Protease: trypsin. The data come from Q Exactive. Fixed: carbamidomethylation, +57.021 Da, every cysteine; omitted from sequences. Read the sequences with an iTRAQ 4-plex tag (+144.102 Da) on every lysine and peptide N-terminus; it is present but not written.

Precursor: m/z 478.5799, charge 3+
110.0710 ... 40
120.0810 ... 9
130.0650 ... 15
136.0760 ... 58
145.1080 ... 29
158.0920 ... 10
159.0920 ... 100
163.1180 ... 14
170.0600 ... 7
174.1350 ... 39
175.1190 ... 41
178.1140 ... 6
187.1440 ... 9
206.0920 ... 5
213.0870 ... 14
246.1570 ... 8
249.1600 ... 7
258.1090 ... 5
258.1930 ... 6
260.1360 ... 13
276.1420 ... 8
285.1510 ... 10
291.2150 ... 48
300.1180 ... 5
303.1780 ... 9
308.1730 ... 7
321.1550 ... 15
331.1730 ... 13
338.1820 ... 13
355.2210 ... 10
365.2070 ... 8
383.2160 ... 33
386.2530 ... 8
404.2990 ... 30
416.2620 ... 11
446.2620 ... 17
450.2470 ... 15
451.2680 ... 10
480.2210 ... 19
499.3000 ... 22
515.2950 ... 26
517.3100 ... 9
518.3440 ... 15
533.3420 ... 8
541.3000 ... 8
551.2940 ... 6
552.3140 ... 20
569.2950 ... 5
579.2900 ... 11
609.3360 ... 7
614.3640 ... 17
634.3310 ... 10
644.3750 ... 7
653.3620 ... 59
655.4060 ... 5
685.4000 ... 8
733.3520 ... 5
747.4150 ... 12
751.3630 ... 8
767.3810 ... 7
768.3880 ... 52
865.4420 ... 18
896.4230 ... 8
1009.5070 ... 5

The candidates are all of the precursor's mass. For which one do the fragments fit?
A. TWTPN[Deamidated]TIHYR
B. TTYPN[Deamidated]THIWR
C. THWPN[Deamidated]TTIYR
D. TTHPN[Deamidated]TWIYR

Answer: C
Ion matches (b and y): 3 for A, 2 for B, 11 for C and 4 for D.

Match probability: 99%
Identified fragments:
175.1190	y_1+
338.1820	y_2+
451.2680	y_3+
552.3140	y_4+
653.3620	y_5+
768.3880	y_6+
865.4420	y_7+
246.1570	b_1+
383.2160	b_2+
569.2950	b_3+
285.1510	b_3++
158.0920	y_1-NH3+
321.1550	y_2-NH3+
751.3630	y_6-NH3+
365.2070	b_2-H2O+
355.2210	a_2+
541.3000	a_3+
213.0870	int PN[Deamidated]
110.0710	imm(H)
136.0760	imm(Y)
159.0920	imm(W)
145.1080	cleaved tag